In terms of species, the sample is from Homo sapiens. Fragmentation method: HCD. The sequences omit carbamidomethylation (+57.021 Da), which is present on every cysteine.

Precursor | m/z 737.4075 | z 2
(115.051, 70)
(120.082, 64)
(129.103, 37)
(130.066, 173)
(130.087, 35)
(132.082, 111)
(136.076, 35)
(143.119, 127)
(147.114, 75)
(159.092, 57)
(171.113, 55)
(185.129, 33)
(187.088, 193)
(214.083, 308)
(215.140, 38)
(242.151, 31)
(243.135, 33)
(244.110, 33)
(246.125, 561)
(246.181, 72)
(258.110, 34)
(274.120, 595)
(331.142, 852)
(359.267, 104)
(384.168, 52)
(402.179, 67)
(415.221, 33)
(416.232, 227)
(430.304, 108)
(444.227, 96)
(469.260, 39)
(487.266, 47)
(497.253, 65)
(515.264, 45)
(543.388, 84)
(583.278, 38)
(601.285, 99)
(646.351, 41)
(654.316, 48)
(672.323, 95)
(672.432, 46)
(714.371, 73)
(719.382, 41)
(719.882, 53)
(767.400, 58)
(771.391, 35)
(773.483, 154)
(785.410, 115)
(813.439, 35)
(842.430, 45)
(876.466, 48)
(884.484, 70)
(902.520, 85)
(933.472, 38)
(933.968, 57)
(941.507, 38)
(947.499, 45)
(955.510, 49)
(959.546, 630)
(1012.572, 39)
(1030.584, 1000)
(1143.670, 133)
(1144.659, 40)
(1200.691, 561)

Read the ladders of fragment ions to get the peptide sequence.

The 2+ precursor at m/z 737.4075 corresponds to a neutral mass of 1472.800 Da.

Stepping through the y ions from the C-terminus, beginning from water plus a proton (19.018):
y1 147.114: +128.096 = K
y2 246.181: +99.067 = V
y3 359.267: +113.086 = L/I
y4 430.304: +71.037 = A
y5 543.388: +113.084 = L/I
y6 672.432: +129.044 = E
y7 773.483: +101.051 = T
y8 902.520: +129.037 = E
y9 959.546: +57.026 = G
y10 1030.584: +71.038 = A
y11 1143.670: +113.086 = L/I
y12 1200.691: +57.021 = G
Gap between the last y ion and the whole peptide (MH+): 273.12 = a mass that would fit C(+57.02) + L/I, or S + W

b series read N-terminus first; origin at a proton (1.007):
b2 274.120: +273.113 = a mass that would fit C(+57.02) + L/I, or S + W
b3 331.142: +57.022 = G
b4 444.227: +113.085 = L/I
b5 515.264: +71.037 = A

The steps fix <gap 273.113>GLAGETELALVK, where a mass stands for residues that they leave open. L = Leu or Ile.

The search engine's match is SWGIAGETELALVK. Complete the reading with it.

- SW: calculated 273.111, observed 273.113
The peptide's calculated mass is 1472.787 Da.

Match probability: 99%
Annotation:
* 1030.58 = y10
* 331.14 = b3
* 959.55 = y9
* 274.12 = b2
* 1200.69 = y12
* 246.13 = a2
* 416.23 = a4
* 773.48 = y7
* 1143.67 = y11
* 143.12 = internal GI-CO
* 430.30 = y4
* 359.27 = y3
* 444.23 = b4
* 902.52 = y8
* 543.39 = y5
* 147.11 = y1
* 246.18 = y2
* 497.25 = b5-H2O
* 159.09 = Imm-W
* 171.11 = internal GI
* 487.27 = a5
* 672.43 = y6
* 515.26 = b5
* 1012.57 = y10-H2O
* 215.14 = internal EL-CO
* 129.10 = y1-H2O
* 130.09 = y1-NH3
* 258.11 = internal AGE
* 244.11 = internal WG
* 415.22 = internal TELA
* 185.13 = internal IA
* 243.14 = internal EL
* 242.15 = internal GIA